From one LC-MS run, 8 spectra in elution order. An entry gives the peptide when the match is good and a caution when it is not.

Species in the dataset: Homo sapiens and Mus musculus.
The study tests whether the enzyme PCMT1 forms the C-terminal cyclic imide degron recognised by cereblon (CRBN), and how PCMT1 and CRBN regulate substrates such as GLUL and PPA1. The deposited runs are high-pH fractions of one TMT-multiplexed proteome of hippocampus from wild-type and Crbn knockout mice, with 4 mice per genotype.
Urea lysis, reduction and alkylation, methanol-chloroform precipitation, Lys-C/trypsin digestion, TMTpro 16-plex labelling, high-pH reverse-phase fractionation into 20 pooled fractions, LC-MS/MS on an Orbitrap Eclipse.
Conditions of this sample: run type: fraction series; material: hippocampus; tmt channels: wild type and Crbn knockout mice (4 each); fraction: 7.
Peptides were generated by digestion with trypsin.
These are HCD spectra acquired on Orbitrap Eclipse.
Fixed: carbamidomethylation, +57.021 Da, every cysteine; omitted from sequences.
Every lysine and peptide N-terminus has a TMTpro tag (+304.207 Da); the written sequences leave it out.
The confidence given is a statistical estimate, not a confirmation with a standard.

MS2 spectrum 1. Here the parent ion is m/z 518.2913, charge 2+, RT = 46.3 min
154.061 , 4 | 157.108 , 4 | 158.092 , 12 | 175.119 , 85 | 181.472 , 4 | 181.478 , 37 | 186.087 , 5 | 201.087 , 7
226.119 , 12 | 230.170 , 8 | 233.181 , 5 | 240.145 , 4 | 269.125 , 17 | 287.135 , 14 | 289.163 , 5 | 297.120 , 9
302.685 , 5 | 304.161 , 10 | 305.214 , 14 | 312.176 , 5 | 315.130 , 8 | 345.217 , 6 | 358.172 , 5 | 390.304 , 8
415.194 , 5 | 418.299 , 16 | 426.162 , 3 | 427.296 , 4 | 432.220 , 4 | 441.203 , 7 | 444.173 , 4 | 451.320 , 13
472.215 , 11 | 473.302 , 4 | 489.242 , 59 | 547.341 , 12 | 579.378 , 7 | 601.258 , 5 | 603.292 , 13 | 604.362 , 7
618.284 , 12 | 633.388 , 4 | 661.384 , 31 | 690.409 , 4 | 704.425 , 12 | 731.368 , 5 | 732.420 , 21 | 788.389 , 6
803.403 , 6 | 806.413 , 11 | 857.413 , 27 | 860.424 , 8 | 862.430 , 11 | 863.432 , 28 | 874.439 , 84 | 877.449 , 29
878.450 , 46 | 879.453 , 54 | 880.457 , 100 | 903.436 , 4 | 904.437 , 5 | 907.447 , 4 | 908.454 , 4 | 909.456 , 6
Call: LEGGAER (very high)
Protein match: H1.10 linker histone (H1f10, A0A991ENW0); Location: 171-177; Order not shown by the fragments: none
What each peak is: 157.108: y1-H2O, 158.092: y1-NH3, 175.119: y1, 186.087: internal GGA, 287.135: y2-NH3, 304.161: y2, 305.214: intact tag, 315.130: internal EGGA, 358.172: y3-NH3, 390.304: a1, 415.194: y4-NH3, 418.299: b1, 432.220: y4, 472.215: y5-NH3, 489.242: y5, 547.341: b2, 601.258: y6-NH3, 604.362: b3, 618.284: y6, 633.388: a4, 661.384: b4, 704.425: a5, 732.420: b5

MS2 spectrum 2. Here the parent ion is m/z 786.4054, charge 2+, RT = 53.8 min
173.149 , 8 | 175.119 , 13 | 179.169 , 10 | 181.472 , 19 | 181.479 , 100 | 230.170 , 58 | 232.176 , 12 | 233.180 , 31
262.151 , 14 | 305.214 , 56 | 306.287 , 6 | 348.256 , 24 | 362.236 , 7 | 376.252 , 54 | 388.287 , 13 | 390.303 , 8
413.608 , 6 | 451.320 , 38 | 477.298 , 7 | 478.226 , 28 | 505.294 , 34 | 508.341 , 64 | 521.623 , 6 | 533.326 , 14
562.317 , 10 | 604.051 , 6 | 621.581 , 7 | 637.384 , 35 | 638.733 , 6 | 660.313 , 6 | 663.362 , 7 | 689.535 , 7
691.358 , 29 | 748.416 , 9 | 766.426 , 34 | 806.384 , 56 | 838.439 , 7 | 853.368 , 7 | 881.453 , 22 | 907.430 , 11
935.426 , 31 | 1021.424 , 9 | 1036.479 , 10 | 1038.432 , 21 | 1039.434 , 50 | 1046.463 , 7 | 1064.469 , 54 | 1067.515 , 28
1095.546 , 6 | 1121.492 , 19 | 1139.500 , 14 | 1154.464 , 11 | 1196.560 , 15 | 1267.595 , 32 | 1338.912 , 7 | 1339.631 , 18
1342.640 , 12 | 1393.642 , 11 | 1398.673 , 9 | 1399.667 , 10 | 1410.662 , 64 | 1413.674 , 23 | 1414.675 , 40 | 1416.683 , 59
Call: AEGEDEEGK (very high)
Protein match: A kinase (PRKA) anchor protein 8-like (Akap8l, Q5RL57); Location: 329-337; Order not shown by the fragments: none
What each peak is: 305.214: intact tag, 348.256: a1, 376.252: b1, 451.320: y1, 477.298: a2, 505.294: b2, 508.341: y2, 562.317: b3, 637.384: y3, 663.362: a4, 691.358: b4, 748.416: y4-H2O, 766.426: y4, 806.384: b5, 881.453: y5, 907.430: a6, 935.426: b6, 1036.479: a7, 1046.463: b7-H2O, 1064.469: b7, 1067.515: y7, 1121.492: b8, 1196.560: y8

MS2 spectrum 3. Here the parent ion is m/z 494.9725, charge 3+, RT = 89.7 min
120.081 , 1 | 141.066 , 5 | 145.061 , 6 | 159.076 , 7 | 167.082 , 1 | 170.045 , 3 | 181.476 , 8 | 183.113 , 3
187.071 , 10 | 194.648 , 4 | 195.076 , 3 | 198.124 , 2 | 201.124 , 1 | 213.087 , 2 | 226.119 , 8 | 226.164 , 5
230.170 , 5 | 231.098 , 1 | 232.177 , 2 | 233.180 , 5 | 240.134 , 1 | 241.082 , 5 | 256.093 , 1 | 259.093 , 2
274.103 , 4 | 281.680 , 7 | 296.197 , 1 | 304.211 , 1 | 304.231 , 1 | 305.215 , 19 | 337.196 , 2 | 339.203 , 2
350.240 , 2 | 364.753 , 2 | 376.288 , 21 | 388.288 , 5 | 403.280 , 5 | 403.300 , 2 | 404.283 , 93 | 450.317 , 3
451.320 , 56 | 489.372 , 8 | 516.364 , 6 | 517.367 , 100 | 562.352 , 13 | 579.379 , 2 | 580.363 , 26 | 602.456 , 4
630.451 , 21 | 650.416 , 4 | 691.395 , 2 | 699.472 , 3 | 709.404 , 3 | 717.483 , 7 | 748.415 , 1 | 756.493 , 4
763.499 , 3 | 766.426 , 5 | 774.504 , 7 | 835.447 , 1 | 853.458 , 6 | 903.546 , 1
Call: VIISGEEK (very high)
Protein match: AMP deaminase 2 (Ampd2, Q9DBT5); Location: 168-175; Order not shown by the fragments: none
What each peak is: 145.061: internal SG, 159.076: internal GE-CO, 183.113: internal IS-H2O, 187.071: internal GE, 201.124: internal IS, 226.164: y1++, 231.098: internal EE-CO, 241.082: internal EE-H2O, 256.093: internal SGE-H2O, 259.093: internal EE, 274.103: internal SGE, 281.680: y2-H2O++, 305.215: intact tag, 376.288: a1, 404.283: b1, 451.320: y1, 489.372: a2, 517.367: b2, 562.352: y2-H2O, 580.363: y2, 602.456: a3, 630.451: b3, 691.395: y3-H2O, 699.472: b4-H2O, 709.404: y3, 717.483: b4, 748.415: y4-H2O, 756.493: b5-H2O, 766.426: y4, 774.504: b5, 835.447: y5-H2O, 853.458: y5, 903.546: b6

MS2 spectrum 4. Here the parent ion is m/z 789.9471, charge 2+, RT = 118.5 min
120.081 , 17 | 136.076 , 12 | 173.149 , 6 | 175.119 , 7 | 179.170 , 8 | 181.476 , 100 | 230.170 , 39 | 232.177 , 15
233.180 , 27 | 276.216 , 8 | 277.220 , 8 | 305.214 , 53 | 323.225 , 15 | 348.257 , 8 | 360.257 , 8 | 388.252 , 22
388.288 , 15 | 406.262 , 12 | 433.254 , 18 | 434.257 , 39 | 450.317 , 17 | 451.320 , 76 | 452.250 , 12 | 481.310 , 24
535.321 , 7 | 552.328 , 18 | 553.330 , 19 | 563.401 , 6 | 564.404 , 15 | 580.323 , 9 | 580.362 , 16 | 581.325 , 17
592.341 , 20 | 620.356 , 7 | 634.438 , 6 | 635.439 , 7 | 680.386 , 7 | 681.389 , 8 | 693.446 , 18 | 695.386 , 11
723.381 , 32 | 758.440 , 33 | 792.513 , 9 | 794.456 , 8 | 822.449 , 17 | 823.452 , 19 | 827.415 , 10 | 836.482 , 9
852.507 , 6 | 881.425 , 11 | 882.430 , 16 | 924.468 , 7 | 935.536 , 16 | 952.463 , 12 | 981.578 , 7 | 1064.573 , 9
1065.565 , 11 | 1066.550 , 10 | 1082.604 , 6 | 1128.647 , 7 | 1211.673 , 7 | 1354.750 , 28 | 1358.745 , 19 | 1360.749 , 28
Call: M(ox)FGMVLEK (very high)
Order not shown by the fragments: F2-M4
What each peak is: 120.081: F immonium, 305.214: intact tag, 388.252: y4-NH3++, 451.320: y1, 452.250: b1, 535.321: b2-CH4SO, 580.362: y2, 592.341: b3-CH4SO, 693.446: y3, 723.381: b4-CH4SO, 792.513: y4, 822.449: b5-CH4SO, 935.536: b6-CH4SO, 1064.573: b7-CH4SO

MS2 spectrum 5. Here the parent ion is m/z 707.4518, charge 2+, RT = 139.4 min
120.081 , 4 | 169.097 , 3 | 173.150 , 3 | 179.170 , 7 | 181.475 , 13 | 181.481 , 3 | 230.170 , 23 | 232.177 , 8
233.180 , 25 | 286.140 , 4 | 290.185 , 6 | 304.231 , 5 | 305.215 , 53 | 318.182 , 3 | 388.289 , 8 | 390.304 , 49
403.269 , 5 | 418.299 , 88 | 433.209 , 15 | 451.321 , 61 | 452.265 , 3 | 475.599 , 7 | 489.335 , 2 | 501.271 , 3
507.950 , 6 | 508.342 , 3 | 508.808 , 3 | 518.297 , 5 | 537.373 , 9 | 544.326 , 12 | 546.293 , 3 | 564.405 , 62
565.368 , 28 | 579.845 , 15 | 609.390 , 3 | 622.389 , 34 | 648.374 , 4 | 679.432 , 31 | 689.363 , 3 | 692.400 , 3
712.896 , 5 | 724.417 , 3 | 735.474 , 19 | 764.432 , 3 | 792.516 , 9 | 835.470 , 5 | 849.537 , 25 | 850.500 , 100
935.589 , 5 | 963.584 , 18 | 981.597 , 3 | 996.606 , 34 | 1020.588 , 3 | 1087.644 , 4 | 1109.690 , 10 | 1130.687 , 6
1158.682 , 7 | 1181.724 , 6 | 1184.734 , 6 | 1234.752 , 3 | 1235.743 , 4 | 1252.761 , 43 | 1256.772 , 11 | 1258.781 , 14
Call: IFGLDLK (moderate) or IFGLDIK (very low) or LFGLDIK (very low)
What each peak is (top candidate): 120.081: F immonium, 286.140: internal GLD, 305.215: intact tag, 318.182: internal FGL, 390.304: a1, 418.299: b1, 433.209: internal FGLD, 451.321: y1, 537.373: a2, 564.405: y2, 565.368: b2, 622.389: b3, 679.432: y3, 735.474: b4, 792.516: y4, 849.537: y5, 850.500: b5, 935.589: a6, 963.584: b6, 996.606: y6

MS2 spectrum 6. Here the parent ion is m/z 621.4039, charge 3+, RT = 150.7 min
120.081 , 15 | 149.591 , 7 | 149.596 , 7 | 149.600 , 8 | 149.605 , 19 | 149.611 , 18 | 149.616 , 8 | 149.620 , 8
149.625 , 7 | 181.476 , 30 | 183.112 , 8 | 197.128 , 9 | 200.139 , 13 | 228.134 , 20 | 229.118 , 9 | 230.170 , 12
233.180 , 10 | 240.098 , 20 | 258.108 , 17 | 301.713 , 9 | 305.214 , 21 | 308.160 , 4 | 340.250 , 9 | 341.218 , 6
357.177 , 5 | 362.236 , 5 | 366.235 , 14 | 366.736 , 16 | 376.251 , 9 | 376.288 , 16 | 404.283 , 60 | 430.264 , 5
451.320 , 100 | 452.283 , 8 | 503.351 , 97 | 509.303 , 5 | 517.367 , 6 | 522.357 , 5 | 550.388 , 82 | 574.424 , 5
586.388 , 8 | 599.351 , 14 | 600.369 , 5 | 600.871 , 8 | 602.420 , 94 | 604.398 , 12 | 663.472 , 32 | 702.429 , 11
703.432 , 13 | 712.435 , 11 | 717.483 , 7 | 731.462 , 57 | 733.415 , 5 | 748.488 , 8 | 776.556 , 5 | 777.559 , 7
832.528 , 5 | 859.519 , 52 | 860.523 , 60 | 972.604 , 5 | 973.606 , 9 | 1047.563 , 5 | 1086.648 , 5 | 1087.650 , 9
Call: VVVEQLNLLVK (very high)
Order not shown by the fragments: none
What each peak is: 200.139: internal LN-CO, 228.134: internal LN, 229.118: internal VE, 240.098: internal EQ-H2O, 258.108: internal EQ, 305.214: intact tag, 341.218: internal LNL, 357.177: internal VEQ, 376.288: a1, 404.283: b1, 451.320: y1, 503.351: b2, 550.388: y2, 574.424: a3, 602.420: b3, 663.472: y3, 731.462: b4, 776.556: y4, 859.519: b5, 972.604: b6, 1086.648: b7

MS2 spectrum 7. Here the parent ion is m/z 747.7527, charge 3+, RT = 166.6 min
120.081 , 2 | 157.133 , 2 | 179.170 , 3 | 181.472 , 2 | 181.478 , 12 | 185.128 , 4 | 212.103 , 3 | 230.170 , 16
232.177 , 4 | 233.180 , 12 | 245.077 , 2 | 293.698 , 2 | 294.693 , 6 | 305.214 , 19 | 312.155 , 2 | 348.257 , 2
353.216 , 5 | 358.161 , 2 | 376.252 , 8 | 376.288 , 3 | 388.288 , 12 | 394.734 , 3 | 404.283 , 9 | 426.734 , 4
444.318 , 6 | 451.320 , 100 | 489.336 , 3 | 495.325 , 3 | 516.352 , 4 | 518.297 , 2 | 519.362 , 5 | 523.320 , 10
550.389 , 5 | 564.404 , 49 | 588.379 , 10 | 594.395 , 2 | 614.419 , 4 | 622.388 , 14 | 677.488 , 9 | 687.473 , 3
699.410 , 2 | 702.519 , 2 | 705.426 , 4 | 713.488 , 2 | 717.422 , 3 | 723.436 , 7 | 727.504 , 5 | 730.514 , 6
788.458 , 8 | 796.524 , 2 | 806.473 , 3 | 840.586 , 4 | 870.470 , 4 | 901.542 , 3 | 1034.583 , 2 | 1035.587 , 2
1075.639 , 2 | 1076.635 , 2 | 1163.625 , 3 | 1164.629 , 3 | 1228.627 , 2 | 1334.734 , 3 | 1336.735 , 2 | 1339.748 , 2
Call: AFVTM(ox)LDELLAEHK (very high)
Protein match: Cytochrome P450 (Cyp2d22, Q9JKY7); Location: 249-262; Order not shown by the fragments: L6-L9
What each peak is: 120.081: F immonium, 157.133: internal LA-CO, 185.128: internal LA, 245.077: internal DE, 294.693: y2++, 305.214: intact tag, 348.257: a1, 358.161: internal LDE, 376.252: b1, 394.734: y4++, 451.320: y1, 495.325: a2, 523.320: b2, 588.379: y2, 594.395: a3, 622.388: b3, 699.410: y3-H2O, 705.426: b4-H2O, 717.422: y3, 723.436: b4, 788.458: y4, 806.473: b5-CH4SO, 870.470: b5, 901.542: y5, 1034.583: b7-CH4SO, 1035.587: b7-CH4SO M+1, 1163.625: b8-CH4SO, 1164.629: b8-CH4SO M+1

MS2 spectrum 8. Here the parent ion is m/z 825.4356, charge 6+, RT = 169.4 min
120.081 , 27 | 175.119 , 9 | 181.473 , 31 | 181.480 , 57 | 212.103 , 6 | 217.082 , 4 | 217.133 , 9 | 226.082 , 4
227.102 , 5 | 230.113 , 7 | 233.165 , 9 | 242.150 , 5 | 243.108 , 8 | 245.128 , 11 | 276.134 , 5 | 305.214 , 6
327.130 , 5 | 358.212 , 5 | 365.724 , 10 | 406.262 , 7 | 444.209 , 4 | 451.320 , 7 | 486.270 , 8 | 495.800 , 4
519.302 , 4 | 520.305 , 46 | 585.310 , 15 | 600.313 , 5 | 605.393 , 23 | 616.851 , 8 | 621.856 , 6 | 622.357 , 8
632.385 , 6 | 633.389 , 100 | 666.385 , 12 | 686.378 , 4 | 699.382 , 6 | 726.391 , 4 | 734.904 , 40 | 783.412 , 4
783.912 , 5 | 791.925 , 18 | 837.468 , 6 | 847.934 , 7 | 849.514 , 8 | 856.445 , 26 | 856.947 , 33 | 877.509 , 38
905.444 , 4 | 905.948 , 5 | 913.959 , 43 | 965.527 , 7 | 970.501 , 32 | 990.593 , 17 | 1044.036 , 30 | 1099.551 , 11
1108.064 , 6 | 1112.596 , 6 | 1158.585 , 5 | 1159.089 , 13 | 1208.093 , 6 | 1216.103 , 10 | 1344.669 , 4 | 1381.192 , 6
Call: TNIPFLQNVLNNQQFLAGTVDTQFIDENPELFQLRPAQNR (high)
Order not shown by the fragments: P4-F5, Q7-A17, G18-V20, L31-R35, P36-N39
What each peak is: 120.081: F immonium, 175.119: y1, 212.103: internal NP, 217.082: internal DT, 217.133: internal PF-CO, 227.102: internal PE, 230.113: internal TQ, 242.150: internal LQ, 243.108: internal QN, 245.128: internal PF, 276.134: internal QF, 305.214: intact tag, 358.212: internal IPF, 406.262: b1, 444.209: internal VDTQ, 486.270: internal PFLQ, 520.305: b2, 585.310: y5, 600.313: internal PFLQN, 605.393: a3, 621.856: y10++, 622.357: y10++ M+1, 633.389: b3, 686.378: y11++, 699.382: internal PFLQNV, 726.391: y12-NH3++, 734.904: y12++, 783.412: y13-NH3++, 783.912: y13-NH3++ M+1, 791.925: y13++, 837.468: y7-NH3, 847.934: y14-NH3++, 849.514: a5, 856.445: y14++, 856.947: y14++ M+1, 877.509: b5, 905.444: y15-NH3++, 905.948: y15-NH3++ M+1, 913.959: y15++, 965.527: y8-NH3, 970.501: y16++, 990.593: b6, 1044.036: y17++, 1099.551: y18-NH3++, 1108.064: y18++, 1112.596: y9-NH3, 1158.585: y19++, 1159.089: y19++ M+1, 1216.103: y20++, 1344.669: y23++